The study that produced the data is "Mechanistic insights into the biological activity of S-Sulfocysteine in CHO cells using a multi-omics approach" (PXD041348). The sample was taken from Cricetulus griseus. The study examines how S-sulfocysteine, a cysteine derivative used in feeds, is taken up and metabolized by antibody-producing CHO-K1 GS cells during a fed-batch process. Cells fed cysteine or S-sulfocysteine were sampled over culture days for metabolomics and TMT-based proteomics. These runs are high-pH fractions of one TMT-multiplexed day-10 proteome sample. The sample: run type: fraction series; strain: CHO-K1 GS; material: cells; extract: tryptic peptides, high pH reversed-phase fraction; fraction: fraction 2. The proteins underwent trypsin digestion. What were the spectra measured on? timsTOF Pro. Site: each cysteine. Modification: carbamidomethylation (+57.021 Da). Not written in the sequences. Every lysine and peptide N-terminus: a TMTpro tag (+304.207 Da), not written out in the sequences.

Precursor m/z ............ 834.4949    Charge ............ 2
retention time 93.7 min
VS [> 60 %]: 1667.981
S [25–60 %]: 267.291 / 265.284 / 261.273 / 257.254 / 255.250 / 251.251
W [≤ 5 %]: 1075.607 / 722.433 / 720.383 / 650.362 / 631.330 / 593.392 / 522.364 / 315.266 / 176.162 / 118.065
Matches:
1) AESGALIEAAK | highly likely, 90%
Chemical formula: C61[13C]14H128N14[15N]4O23
Calculated mass: 1666.9751 Da
Intensity explained: 38%
Precursor neutral mass: 1666.975 Da
Residues the ladder does not order: A1-A5, A10-K11
Assigned peaks:
* 522.364 = y2
* 593.392 = y3
* 631.330 = b4-H2O
* 720.383 = b5
* 722.433 = y4
* 1075.607 = b8
* 1667.981 = p